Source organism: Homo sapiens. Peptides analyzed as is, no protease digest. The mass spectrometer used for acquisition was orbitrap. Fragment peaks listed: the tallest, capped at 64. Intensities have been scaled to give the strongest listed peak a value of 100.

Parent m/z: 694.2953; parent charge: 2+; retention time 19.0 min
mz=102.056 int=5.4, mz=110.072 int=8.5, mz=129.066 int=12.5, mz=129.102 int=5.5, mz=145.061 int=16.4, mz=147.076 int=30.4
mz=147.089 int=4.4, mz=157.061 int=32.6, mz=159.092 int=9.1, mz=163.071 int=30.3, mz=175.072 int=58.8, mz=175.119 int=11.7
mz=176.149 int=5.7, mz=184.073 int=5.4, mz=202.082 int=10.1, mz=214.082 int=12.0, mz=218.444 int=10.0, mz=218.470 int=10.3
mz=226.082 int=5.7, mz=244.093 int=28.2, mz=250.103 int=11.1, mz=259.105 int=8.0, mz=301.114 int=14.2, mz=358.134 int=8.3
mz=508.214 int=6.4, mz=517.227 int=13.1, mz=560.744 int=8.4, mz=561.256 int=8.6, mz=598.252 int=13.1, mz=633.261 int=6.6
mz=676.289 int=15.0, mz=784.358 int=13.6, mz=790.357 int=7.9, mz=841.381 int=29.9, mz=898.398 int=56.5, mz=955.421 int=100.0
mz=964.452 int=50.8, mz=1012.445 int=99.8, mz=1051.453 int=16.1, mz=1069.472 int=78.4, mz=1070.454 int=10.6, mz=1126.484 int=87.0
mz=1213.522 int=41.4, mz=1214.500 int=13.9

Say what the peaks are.
163.071 (y2 +SG); 250.103 (y3 +S); 784.358 (y8); 841.381 (y9 +G); 898.398 (y10 +G); 955.421 (y11 +G); 1012.445 (y12 +G); 1069.472 (y13 +G); 1126.484 (y14 +G); 1213.522 (y15 +S); 175.072 (b2 +SS); 1051.453 (b13); 145.061 (y2-H2O); 598.252 (y15-H2O²⁺); 157.061 (b2-H2O); 244.093 (b3-H2O); 301.114 (b4-H2O); 358.134 (b5-H2O); 517.227 (b13-H2O²⁺); 560.744 (b14-H2O²⁺); 147.076 (a2); 184.073 (int(SGG-H2O)); 202.082 (int(SGG)); 259.105 (int(SGGG))

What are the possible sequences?
  SSSGGGGGGGRFSSSSG, 99%

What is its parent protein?
Keratin, type I cytoskeletal 9 (KRT9, P35527), residues 36 to 52.

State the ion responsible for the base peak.
The peak at m/z 955.421 is y11: the last 11 residues (GGGGRFSSSSG), charge 1+.